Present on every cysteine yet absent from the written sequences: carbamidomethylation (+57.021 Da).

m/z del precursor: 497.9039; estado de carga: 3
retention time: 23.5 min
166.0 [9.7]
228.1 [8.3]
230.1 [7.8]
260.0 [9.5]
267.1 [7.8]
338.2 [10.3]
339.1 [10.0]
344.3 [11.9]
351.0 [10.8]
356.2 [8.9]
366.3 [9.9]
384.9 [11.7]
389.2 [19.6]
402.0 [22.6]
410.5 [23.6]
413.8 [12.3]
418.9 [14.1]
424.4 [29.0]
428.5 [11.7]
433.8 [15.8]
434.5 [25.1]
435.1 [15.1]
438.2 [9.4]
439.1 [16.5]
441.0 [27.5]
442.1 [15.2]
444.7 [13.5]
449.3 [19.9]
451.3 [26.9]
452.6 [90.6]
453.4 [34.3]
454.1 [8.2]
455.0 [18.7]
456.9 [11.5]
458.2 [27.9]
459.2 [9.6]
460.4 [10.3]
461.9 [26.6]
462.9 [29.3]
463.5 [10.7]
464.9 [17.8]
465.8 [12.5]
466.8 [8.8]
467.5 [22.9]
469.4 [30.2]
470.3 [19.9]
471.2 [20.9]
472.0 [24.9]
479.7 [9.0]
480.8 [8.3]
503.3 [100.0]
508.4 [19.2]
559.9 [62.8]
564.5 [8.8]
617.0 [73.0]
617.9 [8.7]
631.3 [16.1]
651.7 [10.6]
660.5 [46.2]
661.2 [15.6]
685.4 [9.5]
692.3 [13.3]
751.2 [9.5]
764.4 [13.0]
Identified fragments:
503.3: y4
631.3: y5
424.4: y7^2+
452.6: y8^2+
617.0: y11^2+
660.5: y12^2+
260.0: b3
469.4: b5-H2O
356.2: b4-H2O or y3-H2O
559.9: y10^2+ or b11^2+
Plausible peptides:
1) DGSNITGSEQEAKR: 0.99
Molecular formula: C58H98N20O26
Intensity explained: 36%
Protein: LPS-assembly lipoprotein LptE (lptE, Q88DN0)
Residues: 124-137
Protein's organism: Pseudomonas putida
Residues whose order the peaks leave open: D1-G2, N4-T6, S8-E9, E11-R14

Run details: The sample was prepared from Pseudomonas putida KT2440. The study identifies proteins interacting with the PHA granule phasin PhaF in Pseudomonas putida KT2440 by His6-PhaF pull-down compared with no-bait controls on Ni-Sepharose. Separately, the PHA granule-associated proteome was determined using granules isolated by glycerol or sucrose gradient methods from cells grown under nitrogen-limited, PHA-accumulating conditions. Sample details: strain: KT2440; material: PHA granules; medium: M63 nitrogen-limited minimal medium with 15 mM sodium octanoate; time: 24 hours; extract: glycerol gradient granule isolation. The sample was digested using trypsin. Data were collected with CID fragmentation on LTQ Orbitrap Velos. The fragment scans are low resolution (about ±0.5 m/z).